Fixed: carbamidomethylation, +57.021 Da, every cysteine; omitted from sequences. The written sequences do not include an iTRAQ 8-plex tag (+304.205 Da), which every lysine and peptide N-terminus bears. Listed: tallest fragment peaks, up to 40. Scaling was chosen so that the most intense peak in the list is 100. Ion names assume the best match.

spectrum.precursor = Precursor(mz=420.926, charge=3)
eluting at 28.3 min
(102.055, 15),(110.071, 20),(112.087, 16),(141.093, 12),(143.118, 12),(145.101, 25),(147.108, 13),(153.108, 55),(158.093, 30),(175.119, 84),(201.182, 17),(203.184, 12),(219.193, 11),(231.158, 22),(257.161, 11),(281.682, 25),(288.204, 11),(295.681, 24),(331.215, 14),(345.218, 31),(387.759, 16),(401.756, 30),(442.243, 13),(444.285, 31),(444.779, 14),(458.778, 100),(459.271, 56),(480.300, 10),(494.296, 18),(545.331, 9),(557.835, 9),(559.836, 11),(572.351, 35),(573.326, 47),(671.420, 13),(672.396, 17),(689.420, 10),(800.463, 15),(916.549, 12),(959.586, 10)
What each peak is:
175.119 → y1 +R
345.218 → y3 +AV
459.271 → y4 +N
572.351 → y5 +I
671.420 → y6 +V
800.463 → y7 +E
231.158 → b1²⁺ +R
295.681 → b2²⁺ +E
689.420 → b3 +V
401.756 → b4²⁺ +I
916.549 → b5 +N
458.778 → b5²⁺
494.296 → b6²⁺ +A
158.093 → y1-NH3
257.161 → y2-NH3
442.243 → y4-NH3
573.326 → b2-NH3
672.396 → b3-NH3
102.055 → imm E
112.087 → imm R-NH3
Proposed peptide: REVINAVR, near certain
Elemental formula: C47[13C]7H97N18[15N]O15
Monoisotopic mass: 1259.7617 Da
Intensity explained: 64%
Neutral mass: 1259.756 Da

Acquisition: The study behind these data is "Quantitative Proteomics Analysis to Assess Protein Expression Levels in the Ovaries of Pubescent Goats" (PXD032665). This sample is of Capra hircus origin. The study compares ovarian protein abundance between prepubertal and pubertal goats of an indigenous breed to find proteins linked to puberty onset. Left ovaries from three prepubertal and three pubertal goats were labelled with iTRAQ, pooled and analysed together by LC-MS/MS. The sample: strain: Anhui white goat; material: ovary; itraq mix: prepubertal and pubertal ovaries. Peptides were generated by digestion with trypsin. MS instrument: Q Exactive HF.